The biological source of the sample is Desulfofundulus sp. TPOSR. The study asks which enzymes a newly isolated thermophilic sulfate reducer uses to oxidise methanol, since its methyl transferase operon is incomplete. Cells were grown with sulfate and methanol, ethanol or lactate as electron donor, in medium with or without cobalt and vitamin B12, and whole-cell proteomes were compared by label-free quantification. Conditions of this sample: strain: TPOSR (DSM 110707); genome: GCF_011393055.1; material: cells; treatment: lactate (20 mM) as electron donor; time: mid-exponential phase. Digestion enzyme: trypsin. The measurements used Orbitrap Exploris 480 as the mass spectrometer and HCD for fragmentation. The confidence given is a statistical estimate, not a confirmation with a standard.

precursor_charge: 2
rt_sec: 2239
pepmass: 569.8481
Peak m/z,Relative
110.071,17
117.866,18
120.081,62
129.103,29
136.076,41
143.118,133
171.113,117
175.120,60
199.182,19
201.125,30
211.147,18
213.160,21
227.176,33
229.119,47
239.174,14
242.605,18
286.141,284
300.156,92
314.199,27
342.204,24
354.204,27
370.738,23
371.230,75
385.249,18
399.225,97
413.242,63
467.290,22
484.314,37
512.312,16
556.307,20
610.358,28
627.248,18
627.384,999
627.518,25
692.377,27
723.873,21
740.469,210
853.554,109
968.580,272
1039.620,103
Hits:
* VADLLPILER	99%
Precursor error: +5.2 ppm | Explained intensity: 88% | Bonds covered: 6 of 9 | Precursor neutral mass: 1137.682 Da | Specificity: one end was not made by the enzyme | Residues whose order the peaks leave open: P6-E9
Peak assignments:
mz,ion
143.118,a2
171.113,b2
175.120,y1
199.182,int(LL-CO)
201.125,int(DL-CO)
211.147,int(LP)
227.176,int(LL)
229.119,int(DL)
286.141,b3
300.156,int(ADL)
314.199,y5^2+
342.204,int(DLL)
370.738,y6^2+
371.230,a4
399.225,b4
413.242,int(ADLL)
484.314,a5
512.312,b5
610.358,y5-NH3
627.384,y5
740.469,y6
853.554,y7
968.580,y8
1039.620,y9